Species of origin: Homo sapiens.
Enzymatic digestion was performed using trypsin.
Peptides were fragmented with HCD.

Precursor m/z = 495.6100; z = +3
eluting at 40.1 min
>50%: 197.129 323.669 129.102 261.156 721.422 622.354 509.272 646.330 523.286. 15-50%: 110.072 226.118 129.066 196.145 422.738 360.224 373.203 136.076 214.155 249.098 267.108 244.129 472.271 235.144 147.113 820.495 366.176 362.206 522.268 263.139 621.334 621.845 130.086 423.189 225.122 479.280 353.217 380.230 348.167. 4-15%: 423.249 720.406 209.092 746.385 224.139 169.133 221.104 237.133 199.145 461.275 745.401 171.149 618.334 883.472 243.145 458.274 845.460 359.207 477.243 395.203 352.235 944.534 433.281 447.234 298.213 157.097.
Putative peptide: QIGVEHVVVYVNK at M+1 (90%)
Modifications: none
Calculated mass: 1482.8195 Da
Observed mass: 1483.808 Da (M+1 peak)
Order taken from the database: Q1-I2, G3-E5
Peak annotations: 110.072 -> imm(H), 129.102 -> y1-H2O, 130.086 -> y1-NH3, 136.076 -> imm(Y), 147.113 -> y1, 157.097 -> internal-GV, 171.149 -> internal-VV-CO, 199.145 -> internal-VV, 214.155 -> a2, 224.139 -> b2-H2O, 225.122 -> b2-NH3, 235.144 -> internal-VY-CO, 237.133 -> internal-HV, 243.145 -> y2-H2O, 244.129 -> y2-NH3, 249.098 -> internal-EH-H2O, 261.156 -> y2, 263.139 -> internal-VY, 267.108 -> internal-EH, 298.213 -> internal-VVV, 323.669 -> b6-H2O(2+), 348.167 -> internal-VEH-H2O, 360.224 -> y3, 362.206 -> internal-VVY, 366.176 -> internal-VEH, 373.203 -> b7-H2O(2+), 380.230 -> b4-H2O, 422.738 -> b8-H2O(2+), 461.275 -> internal-VVVY, 472.271 -> b9-H2O(2+), 479.280 -> y8(2+), 509.272 -> b5-H2O, 523.286 -> y4, 621.845 -> y11(2+), 622.354 -> y5, 646.330 -> b6-H2O, 721.422 -> y6, 745.401 -> b7-H2O, 746.385 -> b7-NH3, 820.495 -> y7